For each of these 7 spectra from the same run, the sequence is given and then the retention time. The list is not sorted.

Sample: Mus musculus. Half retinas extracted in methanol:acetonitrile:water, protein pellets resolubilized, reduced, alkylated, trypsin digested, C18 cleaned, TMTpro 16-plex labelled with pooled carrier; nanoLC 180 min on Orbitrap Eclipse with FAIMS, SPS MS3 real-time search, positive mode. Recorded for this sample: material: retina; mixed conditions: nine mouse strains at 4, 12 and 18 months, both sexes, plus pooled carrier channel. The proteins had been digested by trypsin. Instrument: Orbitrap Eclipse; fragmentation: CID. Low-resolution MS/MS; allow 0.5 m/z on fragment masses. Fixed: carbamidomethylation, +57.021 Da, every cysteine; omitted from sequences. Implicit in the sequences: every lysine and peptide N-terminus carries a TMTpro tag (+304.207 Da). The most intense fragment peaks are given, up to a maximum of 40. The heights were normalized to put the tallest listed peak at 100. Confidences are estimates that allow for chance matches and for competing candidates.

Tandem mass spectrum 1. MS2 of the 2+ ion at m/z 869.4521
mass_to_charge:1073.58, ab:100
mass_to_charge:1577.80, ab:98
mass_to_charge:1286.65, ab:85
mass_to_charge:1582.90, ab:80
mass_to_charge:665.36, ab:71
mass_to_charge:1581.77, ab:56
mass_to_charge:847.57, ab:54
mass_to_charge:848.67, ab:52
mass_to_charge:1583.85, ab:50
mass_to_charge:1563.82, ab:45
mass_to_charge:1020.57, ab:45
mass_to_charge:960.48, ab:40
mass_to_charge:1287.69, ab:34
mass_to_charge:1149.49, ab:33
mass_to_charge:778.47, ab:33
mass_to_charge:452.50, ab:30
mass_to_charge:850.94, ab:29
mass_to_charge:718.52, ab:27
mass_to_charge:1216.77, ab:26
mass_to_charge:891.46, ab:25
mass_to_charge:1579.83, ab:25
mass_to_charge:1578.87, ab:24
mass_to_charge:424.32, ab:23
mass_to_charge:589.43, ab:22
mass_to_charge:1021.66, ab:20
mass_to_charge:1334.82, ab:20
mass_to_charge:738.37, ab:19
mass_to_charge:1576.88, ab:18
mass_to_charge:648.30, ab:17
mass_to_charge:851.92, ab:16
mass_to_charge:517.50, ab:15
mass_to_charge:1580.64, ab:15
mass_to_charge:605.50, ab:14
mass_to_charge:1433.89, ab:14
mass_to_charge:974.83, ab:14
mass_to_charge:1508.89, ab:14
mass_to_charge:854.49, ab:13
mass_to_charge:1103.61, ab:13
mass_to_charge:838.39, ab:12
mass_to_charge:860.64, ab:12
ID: FHEEILPMFDR
Confidence: 99%
Marked peaks:
mass_to_charge:1073.58, ab:100, id:b6
mass_to_charge:1577.80, ab:98, id:n/a
mass_to_charge:1286.65, ab:85, id:y10
mass_to_charge:1582.90, ab:80, id:n/a
mass_to_charge:665.36, ab:71, id:y5
mass_to_charge:1581.77, ab:56, id:n/a
mass_to_charge:847.57, ab:54, id:b4
mass_to_charge:848.67, ab:52, id:n/a
mass_to_charge:1583.85, ab:50, id:n/a
mass_to_charge:1563.82, ab:45, id:b10
mass_to_charge:1020.57, ab:45, id:y8
mass_to_charge:960.48, ab:40, id:b5
mass_to_charge:1287.69, ab:34, id:y10 iso1
mass_to_charge:1149.49, ab:33, id:y9
mass_to_charge:778.47, ab:33, id:y6
mass_to_charge:452.50, ab:30, id:b1
mass_to_charge:850.94, ab:29, id:n/a
mass_to_charge:718.52, ab:27, id:b3
mass_to_charge:1216.77, ab:26, id:n/a
mass_to_charge:891.46, ab:25, id:y7
mass_to_charge:1579.83, ab:25, id:n/a
mass_to_charge:1578.87, ab:24, id:n/a
mass_to_charge:424.32, ab:23, id:a1
mass_to_charge:589.43, ab:22, id:b2
mass_to_charge:1021.66, ab:20, id:y8 iso1
mass_to_charge:1334.82, ab:20, id:n/a
mass_to_charge:738.37, ab:19, id:n/a
mass_to_charge:1576.88, ab:18, id:n/a
mass_to_charge:648.30, ab:17, id:y5-NH3
mass_to_charge:851.92, ab:16, id:n/a
mass_to_charge:517.50, ab:15, id:n/a
mass_to_charge:1580.64, ab:15, id:n/a
mass_to_charge:605.50, ab:14, id:n/a
mass_to_charge:1433.89, ab:14, id:n/a
mass_to_charge:974.83, ab:14, id:n/a
mass_to_charge:1508.89, ab:14, id:n/a
mass_to_charge:854.49, ab:13, id:n/a
mass_to_charge:1103.61, ab:13, id:n/a
mass_to_charge:838.39, ab:12, id:n/a
mass_to_charge:860.64, ab:12, id:parent-H2O(2+)
tR = 94.2 min

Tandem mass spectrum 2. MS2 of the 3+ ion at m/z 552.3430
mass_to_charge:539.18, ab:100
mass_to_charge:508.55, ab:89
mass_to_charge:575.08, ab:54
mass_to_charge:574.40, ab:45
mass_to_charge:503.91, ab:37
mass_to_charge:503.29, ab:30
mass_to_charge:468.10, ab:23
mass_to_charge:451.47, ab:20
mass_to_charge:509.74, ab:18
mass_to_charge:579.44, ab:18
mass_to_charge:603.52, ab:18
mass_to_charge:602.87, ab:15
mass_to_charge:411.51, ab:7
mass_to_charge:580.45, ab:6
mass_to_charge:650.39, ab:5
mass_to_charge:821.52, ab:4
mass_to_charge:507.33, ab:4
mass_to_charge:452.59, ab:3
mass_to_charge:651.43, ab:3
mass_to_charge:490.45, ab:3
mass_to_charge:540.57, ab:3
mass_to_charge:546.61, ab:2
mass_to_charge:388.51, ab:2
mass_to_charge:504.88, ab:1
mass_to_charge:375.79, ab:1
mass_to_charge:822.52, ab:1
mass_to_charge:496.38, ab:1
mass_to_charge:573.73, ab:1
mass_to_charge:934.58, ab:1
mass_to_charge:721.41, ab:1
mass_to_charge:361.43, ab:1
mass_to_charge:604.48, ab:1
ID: LFNAALAAAGK
Confidence: 99%
Marked peaks:
mass_to_charge:539.18, ab:100, id:b8(2+)
mass_to_charge:508.55, ab:89, id:y2
mass_to_charge:575.08, ab:54, id:n/a
mass_to_charge:574.40, ab:45, id:b9(2+)
mass_to_charge:503.91, ab:37, id:n/a
mass_to_charge:503.29, ab:30, id:b7(2+)
mass_to_charge:468.10, ab:23, id:b6(2+)
mass_to_charge:451.47, ab:20, id:y1
mass_to_charge:509.74, ab:18, id:y2 iso1
mass_to_charge:579.44, ab:18, id:y3
mass_to_charge:603.52, ab:18, id:n/a
mass_to_charge:602.87, ab:15, id:b10(2+)
mass_to_charge:411.51, ab:7, id:b5(2+)
mass_to_charge:580.45, ab:6, id:y3 iso1
mass_to_charge:650.39, ab:5, id:y4
mass_to_charge:821.52, ab:4, id:b5
mass_to_charge:507.33, ab:4, id:n/a
mass_to_charge:452.59, ab:3, id:y1 iso1
mass_to_charge:651.43, ab:3, id:n/a
mass_to_charge:490.45, ab:3, id:y2-H2O
mass_to_charge:540.57, ab:3, id:n/a
mass_to_charge:546.61, ab:2, id:n/a
mass_to_charge:388.51, ab:2, id:n/a
mass_to_charge:504.88, ab:1, id:n/a
mass_to_charge:375.79, ab:1, id:n/a
mass_to_charge:822.52, ab:1, id:b5 iso1
mass_to_charge:496.38, ab:1, id:n/a
mass_to_charge:573.73, ab:1, id:n/a
mass_to_charge:934.58, ab:1, id:b6
mass_to_charge:721.41, ab:1, id:n/a
mass_to_charge:361.43, ab:1, id:n/a
mass_to_charge:604.48, ab:1, id:n/a
tR = 107.0 min

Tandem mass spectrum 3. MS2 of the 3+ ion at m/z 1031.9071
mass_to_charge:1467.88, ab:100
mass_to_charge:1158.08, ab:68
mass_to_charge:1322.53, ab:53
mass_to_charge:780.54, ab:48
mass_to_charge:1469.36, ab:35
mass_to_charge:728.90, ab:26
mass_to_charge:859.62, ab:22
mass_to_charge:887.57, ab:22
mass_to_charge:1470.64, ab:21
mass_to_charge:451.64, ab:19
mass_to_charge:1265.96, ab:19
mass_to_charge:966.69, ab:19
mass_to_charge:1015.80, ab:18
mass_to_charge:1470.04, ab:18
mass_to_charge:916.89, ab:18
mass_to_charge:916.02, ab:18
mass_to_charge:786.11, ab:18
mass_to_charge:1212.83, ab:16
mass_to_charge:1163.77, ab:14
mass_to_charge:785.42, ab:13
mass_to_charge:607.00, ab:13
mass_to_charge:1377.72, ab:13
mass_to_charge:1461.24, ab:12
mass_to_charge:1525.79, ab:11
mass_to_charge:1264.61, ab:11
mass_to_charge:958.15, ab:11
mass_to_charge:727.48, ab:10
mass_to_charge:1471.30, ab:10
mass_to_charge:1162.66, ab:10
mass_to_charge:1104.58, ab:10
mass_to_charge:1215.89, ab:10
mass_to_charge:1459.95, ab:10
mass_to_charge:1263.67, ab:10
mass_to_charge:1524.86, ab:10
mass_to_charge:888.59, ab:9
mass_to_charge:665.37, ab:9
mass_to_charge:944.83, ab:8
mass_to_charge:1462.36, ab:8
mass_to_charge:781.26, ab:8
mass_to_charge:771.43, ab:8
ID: FNVDKPFIFNTFQCYLK
Confidence: 99%
Marked peaks:
mass_to_charge:1467.88, ab:100, id:n/a
mass_to_charge:1158.08, ab:68, id:y13(2+)
mass_to_charge:1322.53, ab:53, id:b16(2+)
mass_to_charge:780.54, ab:48, id:b4
mass_to_charge:1469.36, ab:35, id:n/a
mass_to_charge:728.90, ab:26, id:b7(2+)
mass_to_charge:859.62, ab:22, id:n/a
mass_to_charge:887.57, ab:22, id:y4
mass_to_charge:1470.64, ab:21, id:n/a
mass_to_charge:451.64, ab:19, id:y1
mass_to_charge:1265.96, ab:19, id:b15(2+)
mass_to_charge:966.69, ab:19, id:b11(2+)
mass_to_charge:1015.80, ab:18, id:y5
mass_to_charge:1470.04, ab:18, id:n/a
mass_to_charge:916.89, ab:18, id:n/a
mass_to_charge:916.02, ab:18, id:b10(2+)
mass_to_charge:786.11, ab:18, id:n/a
mass_to_charge:1212.83, ab:16, id:b5
mass_to_charge:1163.77, ab:14, id:n/a
mass_to_charge:785.42, ab:13, id:b8(2+)
mass_to_charge:607.00, ab:13, id:b5(2+)
mass_to_charge:1377.72, ab:13, id:y8
mass_to_charge:1461.24, ab:12, id:n/a
mass_to_charge:1525.79, ab:11, id:y9 iso1
mass_to_charge:1264.61, ab:11, id:y15(2+)
mass_to_charge:958.15, ab:11, id:n/a
mass_to_charge:727.48, ab:10, id:y3
mass_to_charge:1471.30, ab:10, id:n/a
mass_to_charge:1162.66, ab:10, id:y6
mass_to_charge:1104.58, ab:10, id:b13(2+)
mass_to_charge:1215.89, ab:10, id:n/a
mass_to_charge:1459.95, ab:10, id:n/a
mass_to_charge:1263.67, ab:10, id:y7
mass_to_charge:1524.86, ab:10, id:y9
mass_to_charge:888.59, ab:9, id:y4 iso1
mass_to_charge:665.37, ab:9, id:b3
mass_to_charge:944.83, ab:8, id:n/a
mass_to_charge:1462.36, ab:8, id:n/a
mass_to_charge:781.26, ab:8, id:n/a
mass_to_charge:771.43, ab:8, id:n/a
tR = 127.8 min

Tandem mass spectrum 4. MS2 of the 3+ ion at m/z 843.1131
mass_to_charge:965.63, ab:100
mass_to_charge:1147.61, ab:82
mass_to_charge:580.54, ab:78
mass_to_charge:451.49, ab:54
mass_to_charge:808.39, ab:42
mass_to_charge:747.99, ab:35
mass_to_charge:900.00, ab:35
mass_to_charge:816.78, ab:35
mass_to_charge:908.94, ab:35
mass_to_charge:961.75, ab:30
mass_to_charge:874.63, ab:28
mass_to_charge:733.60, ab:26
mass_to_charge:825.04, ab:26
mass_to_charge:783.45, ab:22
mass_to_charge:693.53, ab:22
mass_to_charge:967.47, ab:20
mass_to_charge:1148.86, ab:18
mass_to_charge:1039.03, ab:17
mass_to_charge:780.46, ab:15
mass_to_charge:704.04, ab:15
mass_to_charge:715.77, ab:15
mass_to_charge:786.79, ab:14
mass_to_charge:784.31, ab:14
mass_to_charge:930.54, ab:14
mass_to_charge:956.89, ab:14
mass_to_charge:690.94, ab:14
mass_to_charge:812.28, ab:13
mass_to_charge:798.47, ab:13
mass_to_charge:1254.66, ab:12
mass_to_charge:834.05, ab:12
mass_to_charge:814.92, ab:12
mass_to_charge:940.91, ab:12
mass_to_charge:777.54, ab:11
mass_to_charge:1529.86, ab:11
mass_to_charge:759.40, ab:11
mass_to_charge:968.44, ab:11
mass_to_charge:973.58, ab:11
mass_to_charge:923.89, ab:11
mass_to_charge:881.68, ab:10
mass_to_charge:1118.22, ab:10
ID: DVDVIDWPWSETSLEK
Confidence: 99%
Marked peaks:
mass_to_charge:965.63, ab:100, id:b14-H2O(2+)
mass_to_charge:1147.61, ab:82, id:b7
mass_to_charge:580.54, ab:78, id:y2
mass_to_charge:451.49, ab:54, id:y1
mass_to_charge:808.39, ab:42, id:n/a
mass_to_charge:747.99, ab:35, id:n/a
mass_to_charge:900.00, ab:35, id:n/a
mass_to_charge:816.78, ab:35, id:n/a
mass_to_charge:908.94, ab:35, id:b13-H2O(2+)
mass_to_charge:961.75, ab:30, id:b6
mass_to_charge:874.63, ab:28, id:b12(2+)
mass_to_charge:733.60, ab:26, id:b4
mass_to_charge:825.04, ab:26, id:n/a
mass_to_charge:783.45, ab:22, id:n/a
mass_to_charge:693.53, ab:22, id:y3
mass_to_charge:967.47, ab:20, id:n/a
mass_to_charge:1148.86, ab:18, id:n/a
mass_to_charge:1039.03, ab:17, id:b15(2+)
mass_to_charge:780.46, ab:15, id:y4
mass_to_charge:704.04, ab:15, id:n/a
mass_to_charge:715.77, ab:15, id:n/a
mass_to_charge:786.79, ab:14, id:n/a
mass_to_charge:784.31, ab:14, id:n/a
mass_to_charge:930.54, ab:14, id:n/a
mass_to_charge:956.89, ab:14, id:n/a
mass_to_charge:690.94, ab:14, id:y9(2+)
mass_to_charge:812.28, ab:13, id:n/a
mass_to_charge:798.47, ab:13, id:n/a
mass_to_charge:1254.66, ab:12, id:n/a
mass_to_charge:834.05, ab:12, id:n/a
mass_to_charge:814.92, ab:12, id:n/a
mass_to_charge:940.91, ab:12, id:n/a
mass_to_charge:777.54, ab:11, id:n/a
mass_to_charge:1529.86, ab:11, id:n/a
mass_to_charge:759.40, ab:11, id:b10(2+)
mass_to_charge:968.44, ab:11, id:n/a
mass_to_charge:973.58, ab:11, id:n/a
mass_to_charge:923.89, ab:11, id:n/a
mass_to_charge:881.68, ab:10, id:y5
mass_to_charge:1118.22, ab:10, id:n/a
tR = 129.2 min

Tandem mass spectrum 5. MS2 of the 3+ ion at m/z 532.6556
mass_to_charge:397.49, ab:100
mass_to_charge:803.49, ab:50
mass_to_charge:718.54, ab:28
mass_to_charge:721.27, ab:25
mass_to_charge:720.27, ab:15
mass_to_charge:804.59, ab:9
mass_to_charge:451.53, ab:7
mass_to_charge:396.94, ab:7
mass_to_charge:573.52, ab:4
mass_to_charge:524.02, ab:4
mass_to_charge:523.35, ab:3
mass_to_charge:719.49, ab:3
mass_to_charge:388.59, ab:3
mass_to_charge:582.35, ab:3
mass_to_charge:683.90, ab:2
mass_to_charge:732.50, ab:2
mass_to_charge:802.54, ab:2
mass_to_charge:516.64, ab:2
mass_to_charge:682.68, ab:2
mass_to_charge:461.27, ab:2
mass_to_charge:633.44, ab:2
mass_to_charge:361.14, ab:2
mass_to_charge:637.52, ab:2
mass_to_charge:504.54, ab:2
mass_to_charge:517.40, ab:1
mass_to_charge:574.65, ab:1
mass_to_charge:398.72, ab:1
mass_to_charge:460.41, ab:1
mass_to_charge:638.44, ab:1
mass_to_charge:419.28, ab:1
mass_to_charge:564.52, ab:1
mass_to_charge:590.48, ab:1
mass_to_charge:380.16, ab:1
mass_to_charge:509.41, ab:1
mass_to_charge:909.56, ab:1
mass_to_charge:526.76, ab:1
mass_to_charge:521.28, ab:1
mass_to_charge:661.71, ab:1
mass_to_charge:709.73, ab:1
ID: GVINDWRK
Confidence: 85%
Marked peaks:
mass_to_charge:397.49, ab:100, id:y3(2+)
mass_to_charge:803.49, ab:50, id:b5
mass_to_charge:718.54, ab:28, id:n/a
mass_to_charge:721.27, ab:25, id:n/a
mass_to_charge:720.27, ab:15, id:n/a
mass_to_charge:804.59, ab:9, id:b5 iso1
mass_to_charge:451.53, ab:7, id:y1
mass_to_charge:396.94, ab:7, id:n/a
mass_to_charge:573.52, ab:4, id:b7(2+)
mass_to_charge:524.02, ab:4, id:n/a
mass_to_charge:523.35, ab:3, id:n/a
mass_to_charge:719.49, ab:3, id:n/a
mass_to_charge:388.59, ab:3, id:n/a
mass_to_charge:582.35, ab:3, id:n/a
mass_to_charge:683.90, ab:2, id:n/a
mass_to_charge:732.50, ab:2, id:n/a
mass_to_charge:802.54, ab:2, id:n/a
mass_to_charge:516.64, ab:2, id:n/a
mass_to_charge:682.68, ab:2, id:n/a
mass_to_charge:461.27, ab:2, id:n/a
mass_to_charge:633.44, ab:2, id:n/a
mass_to_charge:361.14, ab:2, id:n/a
mass_to_charge:637.52, ab:2, id:n/a
mass_to_charge:504.54, ab:2, id:n/a
mass_to_charge:517.40, ab:1, id:n/a
mass_to_charge:574.65, ab:1, id:n/a
mass_to_charge:398.72, ab:1, id:n/a
mass_to_charge:460.41, ab:1, id:n/a
mass_to_charge:638.44, ab:1, id:n/a
mass_to_charge:419.28, ab:1, id:n/a
mass_to_charge:564.52, ab:1, id:n/a
mass_to_charge:590.48, ab:1, id:n/a
mass_to_charge:380.16, ab:1, id:n/a
mass_to_charge:509.41, ab:1, id:n/a
mass_to_charge:909.56, ab:1, id:n/a
mass_to_charge:526.76, ab:1, id:n/a
mass_to_charge:521.28, ab:1, id:n/a
mass_to_charge:661.71, ab:1, id:n/a
mass_to_charge:709.73, ab:1, id:n/a
tR = 61.0 min

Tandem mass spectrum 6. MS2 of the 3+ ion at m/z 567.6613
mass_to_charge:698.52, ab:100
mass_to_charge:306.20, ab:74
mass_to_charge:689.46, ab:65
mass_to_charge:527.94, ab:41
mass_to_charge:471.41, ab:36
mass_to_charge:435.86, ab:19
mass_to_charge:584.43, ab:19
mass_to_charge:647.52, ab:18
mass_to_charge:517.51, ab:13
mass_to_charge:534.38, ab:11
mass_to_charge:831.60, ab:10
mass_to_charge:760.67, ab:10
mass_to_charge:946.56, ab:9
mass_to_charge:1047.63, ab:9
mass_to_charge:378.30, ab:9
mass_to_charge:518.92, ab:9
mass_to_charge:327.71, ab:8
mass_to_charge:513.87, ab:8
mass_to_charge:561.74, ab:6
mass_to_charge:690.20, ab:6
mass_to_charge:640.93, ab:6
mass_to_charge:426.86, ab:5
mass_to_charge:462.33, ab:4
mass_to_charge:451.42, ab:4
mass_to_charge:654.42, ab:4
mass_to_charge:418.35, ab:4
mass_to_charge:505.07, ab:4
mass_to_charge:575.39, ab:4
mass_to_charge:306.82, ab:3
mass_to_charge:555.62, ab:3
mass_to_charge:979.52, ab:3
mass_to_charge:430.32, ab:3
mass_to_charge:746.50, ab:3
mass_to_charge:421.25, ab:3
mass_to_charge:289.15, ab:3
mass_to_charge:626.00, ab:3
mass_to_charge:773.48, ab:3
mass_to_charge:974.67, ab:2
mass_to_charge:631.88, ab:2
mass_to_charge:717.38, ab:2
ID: IVHTDALIIDMR
Confidence: 99%
Marked peaks:
mass_to_charge:698.52, ab:100, id:b10(2+)
mass_to_charge:306.20, ab:74, id:y2
mass_to_charge:689.46, ab:65, id:b10-H2O(2+)
mass_to_charge:527.94, ab:41, id:b7(2+)
mass_to_charge:471.41, ab:36, id:b6(2+)
mass_to_charge:435.86, ab:19, id:b5(2+)
mass_to_charge:584.43, ab:19, id:n/a
mass_to_charge:647.52, ab:18, id:y5
mass_to_charge:517.51, ab:13, id:b2
mass_to_charge:534.38, ab:11, id:y4
mass_to_charge:831.60, ab:10, id:y7
mass_to_charge:760.67, ab:10, id:y6
mass_to_charge:946.56, ab:9, id:y8
mass_to_charge:1047.63, ab:9, id:y9
mass_to_charge:378.30, ab:9, id:b4(2+)
mass_to_charge:518.92, ab:9, id:b7-H2O(2+)
mass_to_charge:327.71, ab:8, id:b3(2+)
mass_to_charge:513.87, ab:8, id:n/a
mass_to_charge:561.74, ab:6, id:n/a
mass_to_charge:690.20, ab:6, id:n/a
mass_to_charge:640.93, ab:6, id:b9(2+)
mass_to_charge:426.86, ab:5, id:n/a
mass_to_charge:462.33, ab:4, id:b6-H2O(2+)
mass_to_charge:451.42, ab:4, id:n/a
mass_to_charge:654.42, ab:4, id:b3
mass_to_charge:418.35, ab:4, id:b1
mass_to_charge:505.07, ab:4, id:n/a
mass_to_charge:575.39, ab:4, id:n/a
mass_to_charge:306.82, ab:3, id:n/a
mass_to_charge:555.62, ab:3, id:n/a
mass_to_charge:979.52, ab:3, id:n/a
mass_to_charge:430.32, ab:3, id:n/a
mass_to_charge:746.50, ab:3, id:n/a
mass_to_charge:421.25, ab:3, id:y3
mass_to_charge:289.15, ab:3, id:y2-NH3
mass_to_charge:626.00, ab:3, id:n/a
mass_to_charge:773.48, ab:3, id:n/a
mass_to_charge:974.67, ab:2, id:n/a
mass_to_charge:631.88, ab:2, id:n/a
mass_to_charge:717.38, ab:2, id:n/a
tR = 87.5 min

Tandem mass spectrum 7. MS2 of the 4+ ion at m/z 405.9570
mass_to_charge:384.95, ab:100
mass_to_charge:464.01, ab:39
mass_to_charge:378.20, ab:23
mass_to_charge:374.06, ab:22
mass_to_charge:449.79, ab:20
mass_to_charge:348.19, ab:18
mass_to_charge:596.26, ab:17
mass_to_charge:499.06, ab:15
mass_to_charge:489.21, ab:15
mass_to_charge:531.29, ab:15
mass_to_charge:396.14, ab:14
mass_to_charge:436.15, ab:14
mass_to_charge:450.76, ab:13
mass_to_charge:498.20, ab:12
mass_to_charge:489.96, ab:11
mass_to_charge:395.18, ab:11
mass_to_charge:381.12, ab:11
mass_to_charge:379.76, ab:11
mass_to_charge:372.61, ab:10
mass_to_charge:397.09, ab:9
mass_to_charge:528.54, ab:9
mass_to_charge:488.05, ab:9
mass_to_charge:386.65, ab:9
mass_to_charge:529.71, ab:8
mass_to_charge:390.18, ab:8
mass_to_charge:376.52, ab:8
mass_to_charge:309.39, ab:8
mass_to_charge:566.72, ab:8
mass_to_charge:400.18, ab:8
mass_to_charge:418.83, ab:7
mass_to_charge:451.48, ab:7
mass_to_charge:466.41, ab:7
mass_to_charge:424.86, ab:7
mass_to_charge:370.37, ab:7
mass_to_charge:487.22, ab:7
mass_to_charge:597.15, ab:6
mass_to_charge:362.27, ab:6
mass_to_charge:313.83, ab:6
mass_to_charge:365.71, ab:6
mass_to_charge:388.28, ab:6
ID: LAHYHVCCTR
Confidence: 98%
Marked peaks:
mass_to_charge:384.95, ab:100, id:n/a
mass_to_charge:464.01, ab:39, id:b5(2+)
mass_to_charge:378.20, ab:23, id:n/a
mass_to_charge:374.06, ab:22, id:n/a
mass_to_charge:449.79, ab:20, id:n/a
mass_to_charge:348.19, ab:18, id:y5(2+)
mass_to_charge:596.26, ab:17, id:y4
mass_to_charge:499.06, ab:15, id:n/a
mass_to_charge:489.21, ab:15, id:b2
mass_to_charge:531.29, ab:15, id:n/a
mass_to_charge:396.14, ab:14, id:n/a
mass_to_charge:436.15, ab:14, id:y3
mass_to_charge:450.76, ab:13, id:n/a
mass_to_charge:498.20, ab:12, id:y7(2+)
mass_to_charge:489.96, ab:11, id:n/a
mass_to_charge:395.18, ab:11, id:n/a
mass_to_charge:381.12, ab:11, id:n/a
mass_to_charge:379.76, ab:11, id:n/a
mass_to_charge:372.61, ab:10, id:n/a
mass_to_charge:397.09, ab:9, id:n/a
mass_to_charge:528.54, ab:9, id:n/a
mass_to_charge:488.05, ab:9, id:n/a
mass_to_charge:386.65, ab:9, id:n/a
mass_to_charge:529.71, ab:8, id:n/a
mass_to_charge:390.18, ab:8, id:n/a
mass_to_charge:376.52, ab:8, id:n/a
mass_to_charge:309.39, ab:8, id:n/a
mass_to_charge:566.72, ab:8, id:y8(2+)
mass_to_charge:400.18, ab:8, id:n/a
mass_to_charge:418.83, ab:7, id:n/a
mass_to_charge:451.48, ab:7, id:n/a
mass_to_charge:466.41, ab:7, id:n/a
mass_to_charge:424.86, ab:7, id:n/a
mass_to_charge:370.37, ab:7, id:n/a
mass_to_charge:487.22, ab:7, id:n/a
mass_to_charge:597.15, ab:6, id:y4 iso1
mass_to_charge:362.27, ab:6, id:n/a
mass_to_charge:313.83, ab:6, id:n/a
mass_to_charge:365.71, ab:6, id:n/a
mass_to_charge:388.28, ab:6, id:n/a
tR = 33.3 min